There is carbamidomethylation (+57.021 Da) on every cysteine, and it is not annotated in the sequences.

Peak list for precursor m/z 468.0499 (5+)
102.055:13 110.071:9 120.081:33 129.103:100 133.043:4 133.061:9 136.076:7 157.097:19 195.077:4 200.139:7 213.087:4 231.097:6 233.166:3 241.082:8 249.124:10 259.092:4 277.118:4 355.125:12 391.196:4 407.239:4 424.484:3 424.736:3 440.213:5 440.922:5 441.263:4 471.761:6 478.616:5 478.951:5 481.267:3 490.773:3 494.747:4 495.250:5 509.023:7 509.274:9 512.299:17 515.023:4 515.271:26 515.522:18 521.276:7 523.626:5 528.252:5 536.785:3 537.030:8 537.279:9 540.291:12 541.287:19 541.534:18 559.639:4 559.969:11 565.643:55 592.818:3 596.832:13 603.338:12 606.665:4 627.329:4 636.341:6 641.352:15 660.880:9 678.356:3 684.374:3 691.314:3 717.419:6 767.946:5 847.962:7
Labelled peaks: 102.055: imm E, 110.071: imm H, 129.103: a2, 133.043: imm C(cam), 157.097: b2, 231.097: int(EE-28), 241.082: int(EE-18), 259.092: int(EE), 407.239: y7(2+), 440.922: y11(3+), 471.761: y8(2+), 478.616: y12(3+), 478.951: y12(3+) iso1, 512.299: y13(3+), 540.291: y9(2+), 565.643: y14(3+), 596.832: y10(2+), 603.338: y15(3+), 641.352: y16(3+), 660.880: y11(2+), 717.419: y12(2+), 767.946: y13(2+), 847.962: y14(2+)
Call: GVEENICTLKLHENIARPSR
Posterior probability: 99%
Calculated monoisotopic mass: 2335.2067 Da
Error: +2.8 ppm
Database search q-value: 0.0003
Specificity: one end was not made by the enzyme
Stretches of unproven order: G1-V2, N14-R20

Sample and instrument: Sample conditions: material: tempeh; extract: SDS lysate, S-Trap tryptic peptides. The proteins were cleaved with trypsin. Setup: Orbitrap Exploris 480, HCD.